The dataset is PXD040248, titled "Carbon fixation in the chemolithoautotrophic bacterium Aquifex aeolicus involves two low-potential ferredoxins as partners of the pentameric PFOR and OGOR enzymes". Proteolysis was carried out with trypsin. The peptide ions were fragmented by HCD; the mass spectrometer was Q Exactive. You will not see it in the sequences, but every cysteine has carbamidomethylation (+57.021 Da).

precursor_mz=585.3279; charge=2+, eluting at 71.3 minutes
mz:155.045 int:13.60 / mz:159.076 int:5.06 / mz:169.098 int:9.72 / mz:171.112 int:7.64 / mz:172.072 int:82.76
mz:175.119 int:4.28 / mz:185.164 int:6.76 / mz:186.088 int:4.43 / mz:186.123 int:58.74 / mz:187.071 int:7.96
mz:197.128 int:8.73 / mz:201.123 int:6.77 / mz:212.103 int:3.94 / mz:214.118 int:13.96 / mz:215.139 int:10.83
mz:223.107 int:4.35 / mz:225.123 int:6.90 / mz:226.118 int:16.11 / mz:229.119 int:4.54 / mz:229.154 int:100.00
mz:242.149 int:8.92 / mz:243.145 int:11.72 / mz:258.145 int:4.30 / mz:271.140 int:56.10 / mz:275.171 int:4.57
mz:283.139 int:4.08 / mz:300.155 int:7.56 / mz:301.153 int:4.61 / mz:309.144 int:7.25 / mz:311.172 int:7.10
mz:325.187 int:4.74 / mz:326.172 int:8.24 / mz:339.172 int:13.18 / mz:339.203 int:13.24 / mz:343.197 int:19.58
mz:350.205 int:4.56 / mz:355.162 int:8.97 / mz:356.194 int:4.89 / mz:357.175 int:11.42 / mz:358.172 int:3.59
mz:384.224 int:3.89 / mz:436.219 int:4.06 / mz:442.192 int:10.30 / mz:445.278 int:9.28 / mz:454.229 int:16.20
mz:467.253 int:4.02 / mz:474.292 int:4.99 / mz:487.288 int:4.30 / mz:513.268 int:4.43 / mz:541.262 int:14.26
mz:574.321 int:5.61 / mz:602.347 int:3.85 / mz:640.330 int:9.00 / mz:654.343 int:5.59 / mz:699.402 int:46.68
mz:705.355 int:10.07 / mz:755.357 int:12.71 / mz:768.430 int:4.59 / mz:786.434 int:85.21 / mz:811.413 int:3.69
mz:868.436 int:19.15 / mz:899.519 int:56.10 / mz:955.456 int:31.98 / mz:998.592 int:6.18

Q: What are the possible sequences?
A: GNVISPQEVVK
Certainty: firm, 99%

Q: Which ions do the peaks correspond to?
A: b2-NH3 at 155.045; b2 at 172.072; internal NV-CO at 186.123; internal IS at 201.123; internal NV at 214.118; internal PQ at 226.118; internal EV at 229.119; y2-NH3 at 229.154; a3 at 243.145; b3 at 271.140; y6++ at 350.205; internal PQE at 355.162; internal QEV at 357.175; b4 at 384.224; internal SPQE at 442.192; b5-NH3 at 454.229; y4 at 474.292; y5 at 602.347; y6 at 699.402; y7-H2O at 768.430; y7 at 786.434; y8 at 899.519; y9 at 998.592